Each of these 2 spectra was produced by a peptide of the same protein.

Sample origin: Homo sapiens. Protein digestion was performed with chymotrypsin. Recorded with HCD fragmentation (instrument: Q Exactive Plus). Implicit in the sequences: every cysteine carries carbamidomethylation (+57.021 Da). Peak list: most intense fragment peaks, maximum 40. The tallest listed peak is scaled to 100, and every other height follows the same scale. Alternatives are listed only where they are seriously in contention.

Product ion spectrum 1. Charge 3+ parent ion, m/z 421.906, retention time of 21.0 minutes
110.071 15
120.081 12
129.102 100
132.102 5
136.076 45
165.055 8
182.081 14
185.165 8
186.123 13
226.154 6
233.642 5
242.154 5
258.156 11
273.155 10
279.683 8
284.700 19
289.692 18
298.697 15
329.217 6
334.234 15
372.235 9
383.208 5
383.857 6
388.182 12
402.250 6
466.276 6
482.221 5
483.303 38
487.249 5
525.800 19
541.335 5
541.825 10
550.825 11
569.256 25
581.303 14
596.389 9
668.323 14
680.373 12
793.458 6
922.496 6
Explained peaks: 182.081 [y1], 482.221 [y4], 569.256 [y5], 668.323 [y6], 258.156 [b2], 483.303 [b4], 242.154 [b4++], 596.389 [b5], 298.697 [b5++], 541.825 [b10++], 466.276 [b4-NH3], 233.642 [b4-NH3++], 289.692 [b5-H2O++], 273.155 [internal SGK], 388.182 [internal SGKD], 136.076 [imm Y]
Peptide matches:
- RTPKIVSGKDY - firm, 99%

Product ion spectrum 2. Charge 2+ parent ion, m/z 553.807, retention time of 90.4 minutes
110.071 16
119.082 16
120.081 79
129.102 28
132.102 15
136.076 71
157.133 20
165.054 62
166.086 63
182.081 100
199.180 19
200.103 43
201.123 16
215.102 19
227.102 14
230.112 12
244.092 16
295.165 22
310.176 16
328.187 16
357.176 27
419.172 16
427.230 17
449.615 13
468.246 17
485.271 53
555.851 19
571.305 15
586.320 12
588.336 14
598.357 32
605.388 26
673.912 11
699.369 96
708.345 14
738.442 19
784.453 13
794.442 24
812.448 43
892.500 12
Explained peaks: 182.081 [y1], 295.165 [y2], 892.500 [y7], 215.102 [b2], 328.187 [b3], 571.305 [b5], 699.369 [b6], 812.448 [b7], 310.176 [b3-H2O], 794.442 [b7-H2O], 784.453 [a7], 357.176 [internal DQL], 485.271 [internal LKDQ], 136.076 [imm Y]
Peptide matches:
- [+42.0106]-ATLKDQLIY - firm, 99%

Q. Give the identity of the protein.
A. L-lactate dehydrogenase A chain (LDHA, P00338).

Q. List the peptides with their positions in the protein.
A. ATLKDQLIY (2-10), RTPKIVSGKDY (73-83).

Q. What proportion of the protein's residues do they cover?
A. 20 of the 332 residues, or 6%.